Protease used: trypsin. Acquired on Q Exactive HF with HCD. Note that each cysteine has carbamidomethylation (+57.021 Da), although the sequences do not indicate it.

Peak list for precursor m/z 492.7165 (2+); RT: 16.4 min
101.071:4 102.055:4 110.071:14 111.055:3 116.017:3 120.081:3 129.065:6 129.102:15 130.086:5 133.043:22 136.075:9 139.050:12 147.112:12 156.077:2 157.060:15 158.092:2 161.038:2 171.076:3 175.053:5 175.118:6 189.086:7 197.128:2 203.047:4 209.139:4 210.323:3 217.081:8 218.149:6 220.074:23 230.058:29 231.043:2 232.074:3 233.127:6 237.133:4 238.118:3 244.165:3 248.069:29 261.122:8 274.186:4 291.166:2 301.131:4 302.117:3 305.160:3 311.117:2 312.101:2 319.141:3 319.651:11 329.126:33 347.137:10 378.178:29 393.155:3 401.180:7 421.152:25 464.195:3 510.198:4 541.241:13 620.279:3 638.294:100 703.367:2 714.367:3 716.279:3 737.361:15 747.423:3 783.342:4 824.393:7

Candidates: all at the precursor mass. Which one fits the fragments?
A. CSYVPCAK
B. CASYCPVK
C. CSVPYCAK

C

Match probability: 99%
Peaks accounted for: y1-H2O = 129.10; y1-NH3 = 130.09; a1 = 133.04; immonium Y = 136.08; y1 = 147.11; int(VP) = 197.13; y2 = 218.15; a2 = 220.07; b2-H2O = 230.06; int(CA) = 232.07; int(PY-CO) = 233.13; b2 = 248.07; int(PY) = 261.12; a3 = 319.14; y5^2+ = 319.65; b3-H2O = 329.13; b3 = 347.14; y3 = 378.18; int(PYC) = 421.15; y4 = 541.24; y5 = 638.29; y6 = 737.36; y7 = 824.39